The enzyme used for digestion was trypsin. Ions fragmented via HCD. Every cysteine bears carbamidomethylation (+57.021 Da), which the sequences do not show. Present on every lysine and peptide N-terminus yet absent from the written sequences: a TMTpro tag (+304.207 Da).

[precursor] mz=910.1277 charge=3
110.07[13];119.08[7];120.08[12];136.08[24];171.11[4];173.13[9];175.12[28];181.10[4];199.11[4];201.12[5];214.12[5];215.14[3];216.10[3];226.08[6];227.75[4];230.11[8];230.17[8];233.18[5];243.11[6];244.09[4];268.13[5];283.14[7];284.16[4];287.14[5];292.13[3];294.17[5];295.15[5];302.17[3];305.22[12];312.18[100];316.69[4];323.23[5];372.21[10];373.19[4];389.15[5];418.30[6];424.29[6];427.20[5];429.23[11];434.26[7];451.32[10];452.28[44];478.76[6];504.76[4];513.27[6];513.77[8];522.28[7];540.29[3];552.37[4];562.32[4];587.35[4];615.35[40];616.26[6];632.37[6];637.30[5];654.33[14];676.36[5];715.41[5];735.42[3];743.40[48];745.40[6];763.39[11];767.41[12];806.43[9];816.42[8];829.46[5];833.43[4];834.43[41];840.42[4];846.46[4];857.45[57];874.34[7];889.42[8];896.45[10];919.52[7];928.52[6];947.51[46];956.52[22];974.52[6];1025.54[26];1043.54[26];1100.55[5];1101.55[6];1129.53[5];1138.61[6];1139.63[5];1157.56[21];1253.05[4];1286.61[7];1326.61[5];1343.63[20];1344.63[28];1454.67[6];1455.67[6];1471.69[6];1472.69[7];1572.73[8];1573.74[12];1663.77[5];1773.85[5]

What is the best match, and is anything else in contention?
FYQNVSITQGEGGFEINLDHR (near certain)

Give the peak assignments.
175.12,y1 +R
312.18,y2 +H
427.20,y3 +D
540.29,y4 +L
654.33,y5 +N
767.41,y6 +I
896.45,y7 +E
1100.55,y9 +GF
1157.56,y10 +G
1286.61,y11 +E
1343.63,y12 +G
1471.69,y13 +Q
1572.73,y14 +T
452.28,b1 +F
615.35,b2 +Y
743.40,b3 +Q
857.45,b4 +N
956.52,b5 +V
1043.54,b6 +S
294.17,y2-H2O
295.15,y2-NH3
522.28,y4-H2O
637.30,y5-NH3
1326.61,y12-NH3
1454.67,y13-NH3
840.42,b4-NH3
1025.54,b6-H2O
1138.61,b7-H2O
424.29,a1
587.35,a2
715.41,a3
829.46,a4
928.52,a5
173.13,SI-CO internal
201.12,SI internal
214.12,NV internal
215.14,IT internal
226.08,GEG-H2O internal
230.11,TQ internal
243.11,QN internal
244.09,GEG internal
284.16,SIT-H2O internal
287.14,TQG internal
292.13,YQ internal
302.17,SIT internal
110.07,H immonium
120.08,F immonium
136.08,Y immonium
305.22,tag ion
1101.55,y9 M+1
1344.63,y12 M+1
1455.67,y13-NH3 M+1
1472.69,y13 M+1
1573.74,y14 M+1